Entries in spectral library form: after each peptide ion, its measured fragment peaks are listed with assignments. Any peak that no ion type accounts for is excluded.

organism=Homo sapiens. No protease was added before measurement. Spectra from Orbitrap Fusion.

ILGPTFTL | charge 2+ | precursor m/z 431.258
74.059 35 imm. T
86.096 100 imm. L/I
120.081 26 imm. F
127.086 4 internal-GP-CO
132.102 64 y1
155.081 7 internal-GP
171.113 6 internal-LG
181.097 9 internal-PT-H2O
199.108 4 internal-PT
199.181 26 a2
215.139 4 y2-H2O
221.129 3 internal-TF-CO
227.176 15 b2
233.150 39 y2
238.119 17 internal-GPT-H2O
249.124 5 internal-TF
256.130 8 internal-GPT
284.197 3 b3
362.207 7 y3-H2O
369.213 3 internal-LGPT
380.218 3 y3
403.199 3 internal-GPTF
464.287 6 b5-H2O
482.298 6 b5
560.310 4 y5-H2O
601.372 10 a6
611.355 14 b6-H2O
617.330 33 y6-H2O
629.366 41 b6
635.340 12 y6
702.418 11 a7
712.402 46 b7-H2O
730.413 55 b7
Confidence: very high

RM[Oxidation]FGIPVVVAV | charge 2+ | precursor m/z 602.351
86.096 9 imm. L/I
171.113 5 y2-H2O
189.123 11 y2
197.128 3 internal-PV
288.192 5 y3
359.689 5 b6++
583.380 5 y6
621.318 38 b5
753.435 7 b7-CH4SO
789.443 6 a7
817.440 33 b7
852.504 18 b8-CH4SO
888.512 6 a8
916.507 83 b8
1015.572 74 b9
1086.613 100 b10
1203.684 65 precursor
Confidence: very high

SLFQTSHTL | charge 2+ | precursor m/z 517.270
86.096 84 imm. L/I
110.071 12 imm. H
120.081 39 imm. F
173.129 82 a2
201.124 35 b2
348.192 5 b3
352.199 8 y3-H2O
370.209 7 y3
457.242 6 y4
540.280 5 y5-H2O
558.289 21 y5
668.339 5 y6-H2O
669.323 7 y6-NH3
686.349 22 y6
833.417 100 y7
Confidence: very high

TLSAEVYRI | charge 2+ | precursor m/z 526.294
84.043 5 imm. E-H2O
86.096 24 imm. L/I
102.055 6 imm. E
131.081 4 internal-SA-CO
132.102 7 y1
136.076 4 imm. Y
159.076 3 internal-SA
173.129 2 internal-LS-CO
187.144 48 a2
201.087 4 internal-AE
201.123 2 internal-LS
215.139 18 b2
271.177 2 y2-NH3
288.120 4 internal-SAE
302.171 3 b3
419.230 1 y7++
451.267 6 y3
550.336 9 y4
679.378 12 y5
750.414 13 y6
819.434 2 y7-H2O
837.446 100 y7
920.482 8 b8
1051.578 87 precursor
Confidence: very high

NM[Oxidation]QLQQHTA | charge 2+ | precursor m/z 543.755
84.045 26 imm. Q-NH3
87.055 27 a1
101.071 27 imm. Q
110.072 93 imm. H
262.087 100 b2
310.153 51 y3-H2O
328.163 41 y3
373.120 34 b3-NH3
390.146 28 b3
438.210 35 y4-H2O
535.247 56 precursor-NH3++
584.279 32 y5
697.364 41 y6
808.400 50 y7-NH3
825.418 61 y7
Confidence: very high

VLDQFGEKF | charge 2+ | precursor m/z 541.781
84.044 4 imm. E-H2O
84.081 8 imm. K-NH3
86.096 66 imm. L/I
120.081 8 imm. F
166.086 7 y1
185.165 42 a2
213.160 18 b2
277.155 32 y2-NH3
294.181 12 y2
328.187 4 b3
357.177 4 internal-LDQ
462.235 4 y4-H2O
480.245 10 y4
627.313 15 y5
738.348 7 y6-NH3
755.372 11 y6
789.384 7 b7
870.398 100 y7
983.483 30 y8
Confidence: very high